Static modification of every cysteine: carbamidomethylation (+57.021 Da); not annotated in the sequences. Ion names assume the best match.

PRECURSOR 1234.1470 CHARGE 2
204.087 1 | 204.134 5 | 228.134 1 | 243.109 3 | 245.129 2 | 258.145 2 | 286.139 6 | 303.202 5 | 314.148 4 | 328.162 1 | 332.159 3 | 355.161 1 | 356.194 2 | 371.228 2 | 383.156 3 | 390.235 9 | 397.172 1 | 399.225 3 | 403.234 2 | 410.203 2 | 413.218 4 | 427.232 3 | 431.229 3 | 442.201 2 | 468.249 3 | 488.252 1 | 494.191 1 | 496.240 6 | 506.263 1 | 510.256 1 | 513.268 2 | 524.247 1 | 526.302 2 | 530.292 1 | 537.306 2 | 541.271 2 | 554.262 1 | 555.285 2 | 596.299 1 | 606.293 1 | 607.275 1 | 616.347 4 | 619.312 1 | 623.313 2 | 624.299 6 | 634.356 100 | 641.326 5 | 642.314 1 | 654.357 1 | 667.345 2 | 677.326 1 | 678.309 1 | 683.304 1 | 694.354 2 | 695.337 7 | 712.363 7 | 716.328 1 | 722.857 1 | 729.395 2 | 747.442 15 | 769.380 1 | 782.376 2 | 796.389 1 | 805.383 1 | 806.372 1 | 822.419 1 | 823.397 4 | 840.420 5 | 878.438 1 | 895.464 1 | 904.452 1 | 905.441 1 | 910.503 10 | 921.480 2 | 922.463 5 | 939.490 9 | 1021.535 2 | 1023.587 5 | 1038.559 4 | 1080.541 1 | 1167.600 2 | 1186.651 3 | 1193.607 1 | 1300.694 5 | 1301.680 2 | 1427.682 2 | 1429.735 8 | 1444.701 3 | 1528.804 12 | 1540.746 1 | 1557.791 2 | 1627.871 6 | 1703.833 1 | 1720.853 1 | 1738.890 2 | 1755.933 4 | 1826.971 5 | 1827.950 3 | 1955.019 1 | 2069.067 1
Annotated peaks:
- 204.134: y2
- 303.202: y3
- 390.235: y4
- 537.306: y5
- 634.356: y6
- 747.442: y7
- 910.503: y8
- 1023.587: y9
- 1186.651: y10
- 1300.694: y11
- 1429.735: y12
- 1528.804: y13
- 1627.871: y14
- 1755.933: y15
- 1826.971: y16
- 1955.019: y17
- 2069.067: y18
- 286.139: b3
- 399.225: b4
- 513.268: b5
- 641.326: b6
- 712.363: b7
- 840.420: b8
- 939.490: b9
- 1038.559: b10
- 1167.600: b11
- 1444.701: b13
- 1557.791: b14
- 1720.853: b15
- 616.347: y6-18
- 1738.890: y15-17
- 496.240: b5-17
- 623.313: b6-18
- 624.299: b6-17
- 694.354: b7-18
- 695.337: b7-17
- 823.397: b8-17
- 921.480: b9-18
- 922.463: b9-17
- 1021.535: b10-17
- 1427.682: b13-17
- 1703.833: b15-17
- 258.145: a3
- 371.228: a4
- 228.134: internal LN
- 243.109: internal NQ
- 245.129: internal PF
- 314.148: internal NQA
- 328.162: internal QAQ
- 332.159: internal PFS
- 356.194: internal LNQ
- 427.232: internal LNQA
- 431.229: internal PFSV
- 442.201: internal NQAQ
- 488.252: internal PFSVG
- 554.262: internal NYLY
Best candidate: N[Deamidated]GILNQAQVVENYLYIPFSVGK (0.75)
Precursor neutral mass: 2466.279 Da

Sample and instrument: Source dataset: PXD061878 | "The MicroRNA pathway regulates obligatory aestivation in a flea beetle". The sample comes from Psylliodes chrysocephalus. Sample conditions: material: whole body, adult females (pool of 4). Digestion protease: trypsin. How were the spectra acquired? On Q Exactive, using HCD.